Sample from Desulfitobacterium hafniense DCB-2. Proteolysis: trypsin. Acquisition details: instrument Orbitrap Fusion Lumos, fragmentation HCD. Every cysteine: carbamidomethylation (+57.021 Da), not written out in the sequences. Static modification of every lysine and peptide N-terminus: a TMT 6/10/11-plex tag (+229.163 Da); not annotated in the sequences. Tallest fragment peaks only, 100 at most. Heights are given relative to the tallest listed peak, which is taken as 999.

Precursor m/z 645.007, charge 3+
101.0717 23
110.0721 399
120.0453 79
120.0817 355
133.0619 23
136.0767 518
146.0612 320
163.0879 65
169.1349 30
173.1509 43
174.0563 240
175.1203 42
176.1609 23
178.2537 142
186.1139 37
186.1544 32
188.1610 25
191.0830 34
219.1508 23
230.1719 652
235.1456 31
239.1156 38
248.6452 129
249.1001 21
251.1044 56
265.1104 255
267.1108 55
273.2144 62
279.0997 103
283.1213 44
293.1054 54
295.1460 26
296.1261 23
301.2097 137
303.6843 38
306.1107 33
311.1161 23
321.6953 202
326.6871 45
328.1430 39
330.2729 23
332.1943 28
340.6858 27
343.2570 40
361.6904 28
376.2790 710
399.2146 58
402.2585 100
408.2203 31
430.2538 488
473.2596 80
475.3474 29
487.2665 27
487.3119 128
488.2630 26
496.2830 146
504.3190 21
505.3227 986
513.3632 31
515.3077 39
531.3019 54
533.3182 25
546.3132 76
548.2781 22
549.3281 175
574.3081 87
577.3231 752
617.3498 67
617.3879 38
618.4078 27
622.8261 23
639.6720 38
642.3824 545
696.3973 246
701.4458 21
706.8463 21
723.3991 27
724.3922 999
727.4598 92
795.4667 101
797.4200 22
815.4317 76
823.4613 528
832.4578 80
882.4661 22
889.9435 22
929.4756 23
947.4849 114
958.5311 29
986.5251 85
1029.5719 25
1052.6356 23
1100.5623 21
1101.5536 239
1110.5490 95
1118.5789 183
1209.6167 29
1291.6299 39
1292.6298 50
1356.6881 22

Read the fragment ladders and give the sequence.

Precursor neutral mass is 1931.999 Da (m/z 645.007, charge state 3+).

The y series is read from the C-terminus and starts from water plus a proton (19.018):
y1 376.2790: +357.2612 = K(+229.16)
y2 505.3227: +129.0437 = E
y3 642.3824: +137.0597 = H
y4 832.4578: +190.0754 = W(+3.99)
y5 947.4849: +115.0271 = D
y6 1110.5490: +163.0641 = Y
y7 1209.6167: +99.0677 = V
y8 1356.6881: +147.0714 = F
From: last y ion; to: whole peptide (MH+); difference: 576.32 = residues left unassigned

Start at 1.007 (a proton) and follow the b series from the N-terminus:
b1 301.2097: +300.2024 = A with the terminal +229.16
b2 430.2538: +129.0441 = E
b3 577.3231: +147.0693 = F
b4 724.3922: +147.0691 = F
b5 823.4613: +99.0691 = V
b6 986.5251: +163.0638 = Y
b7 1101.5536: +115.0285 = D
b8 1291.6299: +190.0763 = W(+3.99)
Spacing between the final b ion and MH+ minus water: 623.37 = residues left unassigned

Sequence matched: AEFFVYDW[+3.9949]HEK (theoretical mass 1931.982 Da).

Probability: 90%
Marked peaks: 110.0721 is immonium H; 120.0817 is immonium F; 136.0767 is immonium Y; 230.1719 is tag ion; 239.1156 is int(HE-CO); 249.1001 is int(HE-H2O); 251.1044 is int(YD-CO); 267.1108 is int(HE); 273.2144 is a(1); 279.0997 is int(YD); 295.1460 is int(FF); 301.2097 is b(1); 306.1107 is int(DW[+3.9949]); 321.6953 is y(3)++; 328.1430 is int(W[+3.9949]H); 376.2790 is y(1); 402.2585 is a(2); 408.2203 is y(4)-NH3++; 430.2538 is b(2); 487.3119 is y(2)-H2O; 505.3227 is y(2); 549.3281 is a(3); 577.3231 is b(3); 642.3824 is y(3); 696.3973 is a(4); 724.3922 is b(4); 795.4667 is a(5); 815.4317 is y(4)-NH3; 823.4613 is b(5); 832.4578 is y(4); 929.4756 is y(5)-H2O; 947.4849 is y(5); 958.5311 is a(6); 986.5251 is b(6); 1101.5536 is b(7); 1110.5490 is y(6); 1209.6167 is y(7); 1291.6299 is b(8); 1292.6298 is b(8) M+1; 1356.6881 is y(8)